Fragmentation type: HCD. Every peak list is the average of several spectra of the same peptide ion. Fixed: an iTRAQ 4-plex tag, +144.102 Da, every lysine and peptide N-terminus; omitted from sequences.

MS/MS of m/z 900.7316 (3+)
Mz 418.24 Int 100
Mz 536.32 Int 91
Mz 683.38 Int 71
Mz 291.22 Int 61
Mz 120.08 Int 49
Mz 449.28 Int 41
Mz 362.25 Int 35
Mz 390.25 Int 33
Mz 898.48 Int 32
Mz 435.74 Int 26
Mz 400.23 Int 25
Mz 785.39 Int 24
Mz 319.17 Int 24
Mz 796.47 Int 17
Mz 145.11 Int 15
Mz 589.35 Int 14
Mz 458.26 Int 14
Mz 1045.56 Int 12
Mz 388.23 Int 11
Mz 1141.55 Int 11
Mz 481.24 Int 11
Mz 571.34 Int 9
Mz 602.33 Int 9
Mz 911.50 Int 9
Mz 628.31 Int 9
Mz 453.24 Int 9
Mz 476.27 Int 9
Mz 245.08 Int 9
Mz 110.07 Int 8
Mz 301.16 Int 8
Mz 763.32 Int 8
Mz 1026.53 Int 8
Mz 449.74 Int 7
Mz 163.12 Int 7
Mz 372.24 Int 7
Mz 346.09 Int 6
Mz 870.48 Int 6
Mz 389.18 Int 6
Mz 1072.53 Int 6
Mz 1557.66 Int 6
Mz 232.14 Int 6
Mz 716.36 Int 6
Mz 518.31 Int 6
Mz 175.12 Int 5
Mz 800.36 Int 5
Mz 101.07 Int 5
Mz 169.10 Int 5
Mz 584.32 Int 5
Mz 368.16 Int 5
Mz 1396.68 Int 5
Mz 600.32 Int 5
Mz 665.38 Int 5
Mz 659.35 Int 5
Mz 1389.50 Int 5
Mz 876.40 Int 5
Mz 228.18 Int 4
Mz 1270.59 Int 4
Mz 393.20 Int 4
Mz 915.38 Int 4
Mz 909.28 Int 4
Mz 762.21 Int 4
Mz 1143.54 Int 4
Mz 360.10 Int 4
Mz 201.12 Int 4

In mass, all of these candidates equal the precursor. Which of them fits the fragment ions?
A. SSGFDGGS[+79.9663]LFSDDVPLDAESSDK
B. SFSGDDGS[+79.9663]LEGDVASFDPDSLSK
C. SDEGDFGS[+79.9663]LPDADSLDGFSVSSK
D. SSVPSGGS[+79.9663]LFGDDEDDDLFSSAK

Best fit: D
Per candidate, the matched b and y ions number 3 for A, 3 for B, 2 for C and 17 for D.

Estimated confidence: high
Peak identities:
ion	m/z
imm(F)	120.08
cleaved tag	145.11
b1	232.14
int(DE)	245.08
y1	291.22
b2-18	301.16
b2	319.17
int(DDD)	346.09
int(DDE)	360.10
y2	362.25
a3	390.25
b3-18	400.23
b3	418.24
y3	449.28
y4-18	518.31
y4	536.32
b5-18	584.32
b5	602.33
b6	659.35
y5-18	665.38
y5	683.38
b7	716.36
b8-98	785.39
y6	796.47
b9-98	898.48
y7	911.50
y8	1026.53
y9	1141.55
y10	1270.59
y13	1557.66